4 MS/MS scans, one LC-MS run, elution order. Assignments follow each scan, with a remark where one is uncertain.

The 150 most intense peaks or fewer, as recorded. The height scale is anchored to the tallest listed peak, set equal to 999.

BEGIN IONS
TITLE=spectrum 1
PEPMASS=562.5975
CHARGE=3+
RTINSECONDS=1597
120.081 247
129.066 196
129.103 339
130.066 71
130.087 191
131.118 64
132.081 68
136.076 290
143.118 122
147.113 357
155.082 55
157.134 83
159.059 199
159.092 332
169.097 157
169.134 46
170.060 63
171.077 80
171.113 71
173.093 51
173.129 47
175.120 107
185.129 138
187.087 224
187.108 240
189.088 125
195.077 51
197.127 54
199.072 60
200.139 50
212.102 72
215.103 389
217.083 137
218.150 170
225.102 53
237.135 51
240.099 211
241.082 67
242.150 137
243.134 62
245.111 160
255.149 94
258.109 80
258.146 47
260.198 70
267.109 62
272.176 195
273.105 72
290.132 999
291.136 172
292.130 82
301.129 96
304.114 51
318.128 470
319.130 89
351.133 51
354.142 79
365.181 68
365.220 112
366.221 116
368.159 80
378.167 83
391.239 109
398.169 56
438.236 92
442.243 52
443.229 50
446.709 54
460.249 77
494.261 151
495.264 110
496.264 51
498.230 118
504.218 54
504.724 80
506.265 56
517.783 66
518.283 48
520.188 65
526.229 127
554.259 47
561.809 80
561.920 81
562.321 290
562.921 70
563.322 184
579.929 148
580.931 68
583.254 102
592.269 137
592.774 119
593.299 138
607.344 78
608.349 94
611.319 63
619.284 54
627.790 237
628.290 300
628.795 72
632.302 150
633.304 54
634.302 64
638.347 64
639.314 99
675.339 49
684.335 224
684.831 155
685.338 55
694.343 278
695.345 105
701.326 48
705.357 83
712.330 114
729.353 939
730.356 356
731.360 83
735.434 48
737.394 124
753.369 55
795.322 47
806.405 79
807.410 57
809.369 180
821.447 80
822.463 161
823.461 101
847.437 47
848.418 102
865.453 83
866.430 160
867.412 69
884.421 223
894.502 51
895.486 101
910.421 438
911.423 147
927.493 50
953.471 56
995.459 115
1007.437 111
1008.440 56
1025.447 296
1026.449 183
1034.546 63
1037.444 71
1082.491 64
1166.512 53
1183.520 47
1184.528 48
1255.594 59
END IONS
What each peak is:
y1 +K: 147.113
y2 +A: 218.150
y4 +QN: 460.249
y6 +GD: 632.302
y7 +P: 729.353
y7++: 365.181
y9 +EH: 995.459
y9++: 498.230
y10 +S: 1082.491
y11++ +T: 592.269
y12++ +A: 627.790
y13++ +I: 684.335
b2 +MW: 318.128
y1-H2O: 129.103
y1-NH3: 130.087
y2-H2O: 200.139
y4-H2O: 442.243
y4-NH3: 443.229
y7-NH3: 712.330
y11-NH3: 1166.512
y12-NH3++: 619.284
a2: 290.132
internal-SEH: 354.142
internal-PGDQ: 398.169
imm. W: 159.092
a2 isotope: 291.136
b2 isotope: 319.130
y11++ isotope: 592.774
y12++ isotope: 628.290
y12++ 2nd isotope: 628.795
y6 isotope: 633.304
y13++ isotope: 684.831
y13++ 2nd isotope: 685.338
y7 isotope: 730.356
y7 2nd isotope: 731.360
Proposed peptide: MWIATSEHPGDQNAK via the M+1 peak
ID confidence: 99%

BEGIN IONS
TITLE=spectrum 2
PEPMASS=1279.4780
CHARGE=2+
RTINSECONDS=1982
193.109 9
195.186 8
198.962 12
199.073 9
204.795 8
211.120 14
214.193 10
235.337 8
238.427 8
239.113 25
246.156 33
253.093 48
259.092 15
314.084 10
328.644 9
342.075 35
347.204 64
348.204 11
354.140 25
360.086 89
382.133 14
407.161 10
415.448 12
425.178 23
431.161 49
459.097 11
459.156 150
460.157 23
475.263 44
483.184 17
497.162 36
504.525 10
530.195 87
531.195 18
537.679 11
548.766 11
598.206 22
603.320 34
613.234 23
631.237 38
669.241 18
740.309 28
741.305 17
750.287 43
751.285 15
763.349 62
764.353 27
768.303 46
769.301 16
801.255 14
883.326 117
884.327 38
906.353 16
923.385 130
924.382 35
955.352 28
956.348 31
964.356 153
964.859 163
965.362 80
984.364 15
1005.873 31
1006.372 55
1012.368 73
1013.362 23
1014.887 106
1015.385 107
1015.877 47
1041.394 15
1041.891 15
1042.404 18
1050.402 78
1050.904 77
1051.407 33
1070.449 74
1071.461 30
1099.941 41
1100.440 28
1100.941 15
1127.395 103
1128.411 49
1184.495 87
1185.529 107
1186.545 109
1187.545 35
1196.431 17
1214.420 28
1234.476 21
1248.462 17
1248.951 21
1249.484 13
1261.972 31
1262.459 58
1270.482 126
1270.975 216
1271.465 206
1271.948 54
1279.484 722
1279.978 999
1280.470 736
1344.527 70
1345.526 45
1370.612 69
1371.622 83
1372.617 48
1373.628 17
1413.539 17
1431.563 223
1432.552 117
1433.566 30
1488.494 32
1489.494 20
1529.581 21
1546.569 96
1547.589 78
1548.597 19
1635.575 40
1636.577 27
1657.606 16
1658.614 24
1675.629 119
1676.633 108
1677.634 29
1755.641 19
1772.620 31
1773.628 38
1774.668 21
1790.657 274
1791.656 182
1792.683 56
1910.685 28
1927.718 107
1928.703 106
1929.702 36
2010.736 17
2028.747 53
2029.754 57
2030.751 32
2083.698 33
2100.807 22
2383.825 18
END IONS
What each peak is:
y2 +AR: 246.156
y3 +T: 347.204
y4 +Q: 475.263
y5 +Q: 603.320
y6 +C(+57.02): 763.349
y7 +C(+57.02): 923.385
y8 +F: 1070.449
y9 +N: 1184.495
y10 +C(+57.02): 1344.527
y11 +S: 1431.563
y12 +D: 1546.569
y13 +E: 1675.629
y14 +D: 1790.657
y15 +H: 1927.718
y15++: 964.356
y16 +T: 2028.747
y16++: 1014.887
y17++ +A: 1050.402
y18++ +V: 1099.941
b3 +C(+39.99)SE: 360.086
b4 +V: 459.156
b5 +A: 530.195
b6 +T: 631.237
b7 +H: 768.303
b8 +D: 883.326
b9 +E: 1012.368
b10 +D: 1127.395
b11 +S: 1214.420
b13 +C(+57.02)N: 1488.494
b14 +F: 1635.575
b17 +C(+57.02)C(+57.02)Q: 2083.698
b20 +QTA: 2383.825
y7-NH3: 906.353
y11-H2O: 1413.539
y13-H2O: 1657.606
y13-NH3: 1658.614
y14-H2O: 1772.620
y14-NH3: 1773.628
y15-NH3: 1910.685
y15-H2O++: 955.352
y16-H2O: 2010.736
y16-H2O++: 1005.873
y16-NH3++: 1006.372
y17-H2O++: 1041.394
b3-H2O: 342.075
b6-H2O: 613.234
b7-H2O: 750.287
b11-H2O: 1196.431
a4: 431.161
a7: 740.309
precursor-H2O++: 1270.482
precursor-NH3++: 1270.975
precursor++: 1279.484
internal-TH-CO: 211.120
internal-TH: 239.113
internal-HD: 253.093
internal-THD: 354.140
internal-HDE: 382.133
internal-ATHD: 425.178
internal-THDE: 483.184
internal-HDED: 497.162
y3 isotope: 348.204
b4 isotope: 460.157
b5 isotope: 531.195
b7-H2O isotope: 751.285
y6 isotope: 764.353
b7 isotope: 769.301
b8 isotope: 884.327
y7 isotope: 924.382
y15++ isotope: 964.859
y15++ 2nd isotope: 965.362
b9 isotope: 1013.362
y16++ isotope: 1015.385
y17-H2O++ isotope: 1041.891
y17++ isotope: 1050.904
y17++ 2nd isotope: 1051.407
y8 isotope: 1071.461
y18++ isotope: 1100.440
y18++ 2nd isotope: 1100.941
precursor-NH3++ isotope: 1271.465
precursor++ isotope: 1279.978
precursor++ 2nd isotope: 1280.470
y10 isotope: 1345.526
b13 isotope: 1489.494
b14 isotope: 1636.577
y13 isotope: 1676.633
y13 2nd isotope: 1677.634
y14 isotope: 1791.656
y16 isotope: 2029.754
y16 2nd isotope: 2030.751
Proposed peptide: C(+39.99)SEVATHDEDSC(+57.02)NFC(+57.02)C(+57.02)QQTAR
ID confidence: 70%

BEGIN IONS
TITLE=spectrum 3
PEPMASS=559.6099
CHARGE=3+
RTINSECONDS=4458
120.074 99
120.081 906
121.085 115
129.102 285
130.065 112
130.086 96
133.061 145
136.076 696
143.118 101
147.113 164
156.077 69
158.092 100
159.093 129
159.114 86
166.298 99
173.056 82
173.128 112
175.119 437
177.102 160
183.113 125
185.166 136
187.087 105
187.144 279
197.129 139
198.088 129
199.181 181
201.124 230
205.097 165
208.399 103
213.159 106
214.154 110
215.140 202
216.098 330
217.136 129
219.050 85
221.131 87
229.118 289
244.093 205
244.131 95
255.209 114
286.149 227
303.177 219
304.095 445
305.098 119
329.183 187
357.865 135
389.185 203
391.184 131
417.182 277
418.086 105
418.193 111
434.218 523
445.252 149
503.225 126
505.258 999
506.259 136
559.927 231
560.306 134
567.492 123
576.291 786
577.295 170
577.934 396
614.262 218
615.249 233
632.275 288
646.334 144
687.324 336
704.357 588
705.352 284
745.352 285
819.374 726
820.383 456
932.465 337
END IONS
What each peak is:
y1 +R: 175.119
y2 +Q: 303.177
y3 +M: 434.218
y4 +A: 505.258
y5 +A: 576.291
y6 +Q: 704.357
y7 +D: 819.374
y8 +L: 932.465
b2 +N(+0.98)G: 173.056
b3 +M: 304.095
b4 +I: 417.182
b6 +SQ: 632.275
b7 +I: 745.352
y1-NH3: 158.092
y2-NH3: 286.149
y6-NH3: 687.324
b6-H2O: 614.262
b6-NH3: 615.249
a4: 389.185
internal-IS-CO: 173.128
internal-IS-H2O: 183.113
internal-SQ-H2O: 198.088
internal-IS: 201.124
internal-SQ: 216.098
internal-LD: 229.118
internal-DQ: 244.093
internal-ISQ: 329.183
b3 isotope: 305.098
y4 isotope: 506.259
y5 isotope: 577.295
y7 isotope: 820.383
Proposed peptide: N(+0.98)GMISQILDQAAMQR
ID confidence: 98%

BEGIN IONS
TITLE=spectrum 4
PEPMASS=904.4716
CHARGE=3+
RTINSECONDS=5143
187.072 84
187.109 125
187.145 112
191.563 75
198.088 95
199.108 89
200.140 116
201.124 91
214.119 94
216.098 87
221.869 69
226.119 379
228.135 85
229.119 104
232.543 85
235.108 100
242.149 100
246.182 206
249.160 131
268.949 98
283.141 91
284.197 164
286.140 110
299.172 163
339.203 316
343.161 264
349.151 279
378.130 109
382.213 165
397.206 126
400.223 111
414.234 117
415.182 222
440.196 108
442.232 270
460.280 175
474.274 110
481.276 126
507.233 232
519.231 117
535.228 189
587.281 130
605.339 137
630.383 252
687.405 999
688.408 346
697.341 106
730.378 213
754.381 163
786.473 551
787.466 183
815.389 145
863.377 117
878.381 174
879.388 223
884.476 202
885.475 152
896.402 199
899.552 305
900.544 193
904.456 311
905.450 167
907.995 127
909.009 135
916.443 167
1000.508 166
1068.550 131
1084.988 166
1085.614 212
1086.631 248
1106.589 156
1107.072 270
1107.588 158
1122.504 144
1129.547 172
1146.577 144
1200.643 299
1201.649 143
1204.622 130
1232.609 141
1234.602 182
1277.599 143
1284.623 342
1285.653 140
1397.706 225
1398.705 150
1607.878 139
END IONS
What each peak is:
y2 +VK: 246.182
y4 +DV: 460.280
y6 +GL: 630.383
y7 +G: 687.405
y8 +V: 786.473
y9 +L: 899.552
y11 +GE: 1085.614
y12 +D: 1200.643
y17++: 907.995
b2 +FS: 235.108
b3 +N: 349.151
b4 +W: 535.228
b7 +PTY: 896.402
b10 +PQL: 1234.602
y14-NH3++: 730.378
b7-H2O: 878.381
a4: 507.233
internal-VGG: 214.119
internal-GGL: 228.135
internal-LDG: 286.140
internal-PQL: 339.203
internal-GGLD: 343.161
internal-LDGE: 415.182
internal-PTYPQ: 587.281
y7 isotope: 688.408
b7-H2O isotope: 879.388
y12 isotope: 1201.649
Proposed peptide: FSNWPTYPQLYLDGELVGGLDVVK via the M+1 peak
ID confidence: 99%

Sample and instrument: Cleavage enzyme: trypsin. Fragmentation type: HCD.